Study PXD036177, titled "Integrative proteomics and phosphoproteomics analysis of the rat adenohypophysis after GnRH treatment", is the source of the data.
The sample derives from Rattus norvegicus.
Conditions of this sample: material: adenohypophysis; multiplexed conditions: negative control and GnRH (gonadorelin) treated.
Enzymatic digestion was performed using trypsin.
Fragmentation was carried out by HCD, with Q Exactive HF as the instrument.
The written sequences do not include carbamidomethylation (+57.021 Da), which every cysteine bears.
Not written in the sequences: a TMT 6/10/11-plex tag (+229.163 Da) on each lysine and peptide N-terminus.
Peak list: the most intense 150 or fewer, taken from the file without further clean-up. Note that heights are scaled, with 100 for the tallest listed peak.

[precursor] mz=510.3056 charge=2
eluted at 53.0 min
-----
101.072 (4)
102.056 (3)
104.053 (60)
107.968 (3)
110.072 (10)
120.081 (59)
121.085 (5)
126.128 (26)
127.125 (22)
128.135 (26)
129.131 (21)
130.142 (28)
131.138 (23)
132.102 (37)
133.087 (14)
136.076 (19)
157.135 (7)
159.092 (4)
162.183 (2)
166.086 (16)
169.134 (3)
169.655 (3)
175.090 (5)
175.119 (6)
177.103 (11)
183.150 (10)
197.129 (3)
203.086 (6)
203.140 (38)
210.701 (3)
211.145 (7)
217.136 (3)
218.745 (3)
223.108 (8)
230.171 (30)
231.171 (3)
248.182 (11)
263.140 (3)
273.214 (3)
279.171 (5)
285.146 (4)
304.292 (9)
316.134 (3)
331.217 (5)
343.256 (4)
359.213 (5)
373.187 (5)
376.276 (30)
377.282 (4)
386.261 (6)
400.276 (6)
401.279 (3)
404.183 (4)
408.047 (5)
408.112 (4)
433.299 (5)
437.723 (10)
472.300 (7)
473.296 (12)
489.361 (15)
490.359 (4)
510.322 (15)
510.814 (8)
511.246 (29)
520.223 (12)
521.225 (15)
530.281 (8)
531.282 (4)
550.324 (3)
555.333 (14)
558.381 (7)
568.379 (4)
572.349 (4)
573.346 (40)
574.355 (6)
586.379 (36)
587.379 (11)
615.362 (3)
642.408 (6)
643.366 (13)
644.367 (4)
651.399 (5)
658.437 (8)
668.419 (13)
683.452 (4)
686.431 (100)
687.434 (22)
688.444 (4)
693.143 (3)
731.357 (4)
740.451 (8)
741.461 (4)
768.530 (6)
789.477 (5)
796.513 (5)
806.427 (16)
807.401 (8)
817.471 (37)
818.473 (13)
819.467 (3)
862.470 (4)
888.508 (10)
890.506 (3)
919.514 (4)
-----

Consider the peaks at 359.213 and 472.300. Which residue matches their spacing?
Delta = 113.087; match: leucine or isoleucine (L/I) (residue mass 113.084).

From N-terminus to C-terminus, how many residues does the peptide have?
The peptide has 7 residues.

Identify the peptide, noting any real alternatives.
{"ELTLMAL": 0.98}

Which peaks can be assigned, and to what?
m/z 102.056: E immonium
m/z 104.053: M immonium
m/z 126.128: reporter
m/z 127.125: reporter
m/z 128.135: reporter
m/z 129.131: reporter
m/z 130.142: reporter
m/z 131.138: reporter
m/z 132.102: y1+
m/z 203.140: y2+
m/z 230.171: tag ion
m/z 331.217: a1+
m/z 359.213: b1+
m/z 472.300: b2+
m/z 555.333: b3-H2O+
m/z 573.346: b3+
m/z 658.437: a4+
m/z 668.419: b4-H2O+
m/z 686.431: b4+
m/z 687.434: b4+ isotope
m/z 789.477: a5+
m/z 817.471: b5+
m/z 818.473: b5+ isotope
m/z 888.508: b6+

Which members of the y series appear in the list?
y1 and y2.